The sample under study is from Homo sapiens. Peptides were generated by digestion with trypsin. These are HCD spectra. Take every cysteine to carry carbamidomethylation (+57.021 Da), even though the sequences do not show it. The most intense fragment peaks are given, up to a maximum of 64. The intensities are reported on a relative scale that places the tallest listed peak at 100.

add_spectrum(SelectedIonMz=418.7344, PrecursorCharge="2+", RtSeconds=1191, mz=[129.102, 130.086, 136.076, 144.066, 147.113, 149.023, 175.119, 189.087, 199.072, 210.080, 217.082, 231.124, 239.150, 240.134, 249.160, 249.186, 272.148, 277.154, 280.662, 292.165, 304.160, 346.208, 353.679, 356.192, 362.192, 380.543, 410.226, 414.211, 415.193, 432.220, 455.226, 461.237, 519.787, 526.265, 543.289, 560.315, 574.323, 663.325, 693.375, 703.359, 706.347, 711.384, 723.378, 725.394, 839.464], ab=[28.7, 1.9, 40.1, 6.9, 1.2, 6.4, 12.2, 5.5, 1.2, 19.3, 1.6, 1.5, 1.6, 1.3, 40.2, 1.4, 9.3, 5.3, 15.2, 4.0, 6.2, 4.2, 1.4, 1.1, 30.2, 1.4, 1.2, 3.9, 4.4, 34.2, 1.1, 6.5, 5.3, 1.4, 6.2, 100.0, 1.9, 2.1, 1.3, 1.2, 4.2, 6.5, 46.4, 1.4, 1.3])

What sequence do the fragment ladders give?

The precursor ion at m/z 418.7344 carries charge 2+, so its neutral mass is 835.454 Da.

y ladder, starting at 19.018 for water plus a proton, read from the C-terminus:
y1 175.119: +156.101 = R
y2 304.160: +129.041 = E
y3 432.220: +128.060 = Q
y4 560.315: +128.095 = K
y5 723.378: +163.063 = Y
End of the y ladder to MH+: 113.08 = L/I

Record: peptide LYKQER, matched; mass 835.455 Da, calculated. Note that the steps do not separate L from I.

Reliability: 99%
Peaks accounted for:
136.076 imm(Y)
175.119 y1
249.160 a2
272.148 y4-NH3²⁺
277.154 b2
280.662 y4²⁺
292.165 internal-YK
304.160 y2
353.679 y5-NH3²⁺
362.192 y5²⁺
410.226 prec-NH3²⁺
414.211 y3-H2O
415.193 y3-NH3
432.220 y3
543.289 y4-NH3
560.315 y4
706.347 y5-NH3
723.378 y5